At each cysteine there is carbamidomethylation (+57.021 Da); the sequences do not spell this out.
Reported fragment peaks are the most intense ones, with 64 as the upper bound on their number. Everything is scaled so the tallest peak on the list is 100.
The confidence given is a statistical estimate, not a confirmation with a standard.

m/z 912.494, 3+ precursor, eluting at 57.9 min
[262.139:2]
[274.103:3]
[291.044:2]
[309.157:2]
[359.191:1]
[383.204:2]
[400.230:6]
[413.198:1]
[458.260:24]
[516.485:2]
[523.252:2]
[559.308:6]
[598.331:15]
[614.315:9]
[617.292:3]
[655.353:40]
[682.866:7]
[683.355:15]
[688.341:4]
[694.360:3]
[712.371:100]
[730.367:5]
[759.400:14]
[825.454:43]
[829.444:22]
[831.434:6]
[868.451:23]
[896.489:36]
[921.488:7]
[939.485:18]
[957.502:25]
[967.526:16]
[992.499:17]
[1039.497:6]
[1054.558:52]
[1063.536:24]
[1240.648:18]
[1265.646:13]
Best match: GTGTGSGVIGVAPAASVLSVSAALGGPTPGAR
Assignment confidence: 90%
Matched intensity: 70%
Source protein: Secreted serine peptidase family S8 (CMN_02235, A0AAI8ZJP7)
Taxon: Clavibacter nebraskensis
Measured neutral mass: 2734.460 Da
Order not shown by the fragments: G1-V8, G10-A12, A14-L18, S19-S21, P27-T28, P29-R32
What each peak is: y4-NH3 (383.204); y4 (400.230); y6 (598.331); b8 (617.292); y7 (655.353); y8-H2O (694.360); y8 (712.371); b9 (730.367); y9 (825.454); b11-H2O (868.451); y10 (896.489); b12-H2O (939.485); b12 (957.502); y11 (967.526); b13 (1054.558); y14 (1240.648); b16-H2O (1265.646)
Probably mixed in: SADIQVMAGDSPLAAATAAYAAQTPVDK (3+, m/z 911.78): y2 (262.139); b3 (274.103); y4 (458.260); y5 (559.308); b6 (614.315); y8 (829.444); y9 (992.499); y10 (1063.536)

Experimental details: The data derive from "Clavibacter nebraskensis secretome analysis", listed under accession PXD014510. The analysed material came from Clavibacter nebraskensis NCPPB 2581. Secretomes of a highly aggressive and a weakly aggressive Clavibacter nebraskensis strain were compared after growth in host (corn) and non-host (tomato) xylem sap. The design crosses two strains with two xylem sap media, with biological replicates, analysed by bottom-up proteomics. Recorded for this sample: material: bacterial secretome; strain: DOAB232 (weakly aggressive); medium: tomato xylem sap (non-host). Proteins were digested with trypsin. Instrument of acquisition: Q Exactive.